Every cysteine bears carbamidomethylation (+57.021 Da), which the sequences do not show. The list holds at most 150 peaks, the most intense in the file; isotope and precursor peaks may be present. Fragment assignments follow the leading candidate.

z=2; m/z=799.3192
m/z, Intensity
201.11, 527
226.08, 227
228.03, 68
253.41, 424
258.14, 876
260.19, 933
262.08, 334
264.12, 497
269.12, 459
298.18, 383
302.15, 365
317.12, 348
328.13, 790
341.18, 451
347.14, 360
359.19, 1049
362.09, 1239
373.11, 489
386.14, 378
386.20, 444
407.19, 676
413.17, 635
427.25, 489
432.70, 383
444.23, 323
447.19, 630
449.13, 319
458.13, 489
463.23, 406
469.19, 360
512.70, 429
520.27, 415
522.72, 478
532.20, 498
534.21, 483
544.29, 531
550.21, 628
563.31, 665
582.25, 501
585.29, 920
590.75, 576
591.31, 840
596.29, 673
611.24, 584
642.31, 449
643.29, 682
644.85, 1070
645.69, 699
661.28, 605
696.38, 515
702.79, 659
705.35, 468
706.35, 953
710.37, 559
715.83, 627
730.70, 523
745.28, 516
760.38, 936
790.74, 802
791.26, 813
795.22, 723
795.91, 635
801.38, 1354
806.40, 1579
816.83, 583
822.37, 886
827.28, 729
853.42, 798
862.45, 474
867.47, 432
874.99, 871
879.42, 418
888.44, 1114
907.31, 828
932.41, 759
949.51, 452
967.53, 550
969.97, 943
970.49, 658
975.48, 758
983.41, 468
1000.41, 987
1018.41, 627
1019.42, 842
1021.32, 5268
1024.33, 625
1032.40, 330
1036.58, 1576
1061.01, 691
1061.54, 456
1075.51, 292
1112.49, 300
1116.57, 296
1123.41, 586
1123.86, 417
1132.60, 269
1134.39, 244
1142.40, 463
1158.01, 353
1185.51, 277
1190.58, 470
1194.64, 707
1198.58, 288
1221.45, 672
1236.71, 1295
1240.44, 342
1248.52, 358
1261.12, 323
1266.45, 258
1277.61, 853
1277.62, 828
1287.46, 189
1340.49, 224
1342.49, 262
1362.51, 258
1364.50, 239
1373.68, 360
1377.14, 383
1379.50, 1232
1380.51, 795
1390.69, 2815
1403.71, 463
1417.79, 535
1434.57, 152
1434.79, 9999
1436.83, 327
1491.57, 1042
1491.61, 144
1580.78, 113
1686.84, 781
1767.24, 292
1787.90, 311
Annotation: 827.28 [y7], 1142.40 [y10 +EGE], 1340.49 [y12 +TP], 258.14 [b3 +SVA], 359.19 [b4 +T], 585.29 [b6 +PE], 642.31 [b7 +G], 1018.41 [b10 +ECS], 1379.50 [b13 +MDD], 1221.45 [y11-H2O], 341.18 [b4-H2O], 1000.41 [b10-H2O], 1380.51 [b13 M+1]
Proposed peptide: SVATPEGECSMDDLS - 90%
Chemical formula: C62H100N16O29S2
Theoretical neutral mass: 1596.6284 Da
Mass error: -2.8 ppm
Cleavages seen: 8 of 14
Taxon: Mus musculus
Cleavage: one end was not made by the enzyme

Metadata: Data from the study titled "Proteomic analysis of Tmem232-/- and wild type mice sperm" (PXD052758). This one is from Mus musculus. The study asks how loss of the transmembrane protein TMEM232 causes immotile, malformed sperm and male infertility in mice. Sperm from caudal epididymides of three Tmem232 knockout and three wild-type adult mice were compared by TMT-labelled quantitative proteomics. Experimental condition: material: sperm from caudal epididymis; time: 8 weeks old; multiplexed genotypes: Tmem232 knockout and wild type. Digestion of the proteins employed trypsin. Data acquired on timsTOF Pro. Note that fragments of known charge are reported as if singly charged.